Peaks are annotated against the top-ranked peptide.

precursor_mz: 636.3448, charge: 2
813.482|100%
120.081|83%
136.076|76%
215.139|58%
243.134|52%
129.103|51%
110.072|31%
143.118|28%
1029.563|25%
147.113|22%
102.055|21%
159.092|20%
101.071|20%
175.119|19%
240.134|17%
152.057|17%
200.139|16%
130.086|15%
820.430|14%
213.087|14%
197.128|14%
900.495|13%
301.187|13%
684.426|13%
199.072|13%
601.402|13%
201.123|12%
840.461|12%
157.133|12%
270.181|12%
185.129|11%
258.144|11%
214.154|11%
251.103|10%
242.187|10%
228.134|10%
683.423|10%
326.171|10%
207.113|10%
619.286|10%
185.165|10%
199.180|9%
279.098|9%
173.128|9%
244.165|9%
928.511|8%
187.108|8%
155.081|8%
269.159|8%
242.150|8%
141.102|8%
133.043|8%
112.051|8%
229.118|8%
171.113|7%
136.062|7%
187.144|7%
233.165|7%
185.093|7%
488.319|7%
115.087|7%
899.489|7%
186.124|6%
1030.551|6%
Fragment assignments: 102.055 = imm E | 175.119 = y1 | 215.139 = a2 | 243.134 = b2 | 326.171 = b3-H2O | 488.319 = y4 | 601.402 = y5 | 813.482 = y7 | 928.511 = y8 | 1029.563 = y9
Match: LETDPDIIISR
Assignment confidence: 0.99
Protein's organism: Mus musculus
Neutral mass: 1270.675 Da
Order not fixed by the main ion series: L1-E2, P5-D6, I8-S10

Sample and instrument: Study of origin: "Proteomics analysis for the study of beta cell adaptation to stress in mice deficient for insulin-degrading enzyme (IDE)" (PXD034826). This sample is of Mus musculus origin. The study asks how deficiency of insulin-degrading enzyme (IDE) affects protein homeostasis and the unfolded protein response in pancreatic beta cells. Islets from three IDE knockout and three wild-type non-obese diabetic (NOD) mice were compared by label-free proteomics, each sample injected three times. Cleavage enzyme: trypsin. Measurements were performed with timsTOF as the instrument. Processing: isotope clusters collapsed and converted to charge 1; other peaks left as measured.